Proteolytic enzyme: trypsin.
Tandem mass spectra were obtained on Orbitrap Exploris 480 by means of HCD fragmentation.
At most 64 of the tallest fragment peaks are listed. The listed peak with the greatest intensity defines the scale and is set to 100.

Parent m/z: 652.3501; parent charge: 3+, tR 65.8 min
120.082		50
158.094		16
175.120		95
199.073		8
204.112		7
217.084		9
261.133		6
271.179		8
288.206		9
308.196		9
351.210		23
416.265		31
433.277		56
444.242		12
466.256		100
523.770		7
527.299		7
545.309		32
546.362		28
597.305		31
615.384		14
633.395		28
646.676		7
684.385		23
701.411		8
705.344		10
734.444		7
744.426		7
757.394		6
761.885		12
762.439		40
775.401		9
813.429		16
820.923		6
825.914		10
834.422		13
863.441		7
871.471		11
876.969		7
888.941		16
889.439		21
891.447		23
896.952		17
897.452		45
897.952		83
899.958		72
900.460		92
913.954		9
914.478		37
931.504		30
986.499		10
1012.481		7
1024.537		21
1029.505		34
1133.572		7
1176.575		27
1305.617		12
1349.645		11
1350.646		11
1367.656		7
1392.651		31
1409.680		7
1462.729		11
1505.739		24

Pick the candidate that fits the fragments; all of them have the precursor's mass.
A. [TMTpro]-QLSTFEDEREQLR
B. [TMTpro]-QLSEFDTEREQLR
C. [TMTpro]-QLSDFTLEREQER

Candidate B. Looking at matched b and y ions, we get 14 for A, 19 for B and 7 for C.

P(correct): 99%
Annotation:
175.120 y1
288.206 y2
416.265 y3
545.309 y4
701.411 y5
351.210 y5++
931.504 y7
466.256 y7++
523.770 y8++
597.305 y9++
1409.680 y11
705.344 y11++
761.885 y12++
433.277 b1
546.362 b2
633.395 b3
762.439 b4
1024.537 b6
834.422 b11++
158.094 y1-NH3
271.179 y2-NH3
527.299 y4-H2O
684.385 y5-NH3
813.429 y6-NH3
914.478 y7-NH3
1029.505 y8-NH3
1176.575 y9-NH3
1305.617 y10-NH3
1392.651 y11-NH3
1505.739 y12-NH3
615.384 b3-H2O
744.426 b4-H2O
825.914 b11-NH3++
734.444 a4
646.676 precursor-NH3+++
199.073 int SE-H2O
217.084 int SE
120.082 F immonium